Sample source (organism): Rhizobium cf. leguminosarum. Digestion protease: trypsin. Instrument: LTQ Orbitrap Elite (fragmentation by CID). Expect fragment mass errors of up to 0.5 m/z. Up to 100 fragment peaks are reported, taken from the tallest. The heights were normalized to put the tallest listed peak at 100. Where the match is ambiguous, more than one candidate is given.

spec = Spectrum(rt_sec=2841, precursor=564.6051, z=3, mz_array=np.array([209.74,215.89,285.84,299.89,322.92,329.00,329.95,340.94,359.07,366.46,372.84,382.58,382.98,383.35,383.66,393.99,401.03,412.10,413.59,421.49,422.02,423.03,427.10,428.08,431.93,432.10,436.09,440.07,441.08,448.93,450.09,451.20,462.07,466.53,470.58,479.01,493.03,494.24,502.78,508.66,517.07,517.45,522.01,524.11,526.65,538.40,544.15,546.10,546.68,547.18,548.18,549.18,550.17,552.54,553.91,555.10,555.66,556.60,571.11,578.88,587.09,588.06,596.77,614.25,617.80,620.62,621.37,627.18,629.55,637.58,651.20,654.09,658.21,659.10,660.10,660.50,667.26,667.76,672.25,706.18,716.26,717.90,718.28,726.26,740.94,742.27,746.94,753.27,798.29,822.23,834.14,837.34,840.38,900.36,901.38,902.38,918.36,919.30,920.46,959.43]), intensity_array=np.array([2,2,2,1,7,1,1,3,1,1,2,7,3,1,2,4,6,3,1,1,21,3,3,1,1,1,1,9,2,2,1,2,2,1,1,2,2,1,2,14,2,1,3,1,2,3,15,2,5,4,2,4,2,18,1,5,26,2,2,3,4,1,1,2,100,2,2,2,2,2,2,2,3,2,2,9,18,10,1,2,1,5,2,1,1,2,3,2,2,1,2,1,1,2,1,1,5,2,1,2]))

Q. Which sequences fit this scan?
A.
1. EGATVFAYHVTDPER (confidence 0.99)

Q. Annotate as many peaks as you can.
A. {"y8 2+": 508.66, "y9 2+": 544.15, "y10 2+": 617.80, "y11 2+": 667.26, "y12 2+": 717.90, "b10 2+": 538.40, "b5-H2O": 440.07, "b5-H2O M+1": 441.08}

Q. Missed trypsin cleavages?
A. Count: 0.

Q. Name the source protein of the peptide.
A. Glucose-1-phosphate thymidylyltransferase (A4A59_11500, A0A154INT9, Rhizobium leguminosarum), residues 128 to 142 (other genes whose proteins hold it: 8).

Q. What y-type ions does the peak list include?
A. y8, y9, y10, y11 and y12.

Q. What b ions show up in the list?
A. b10.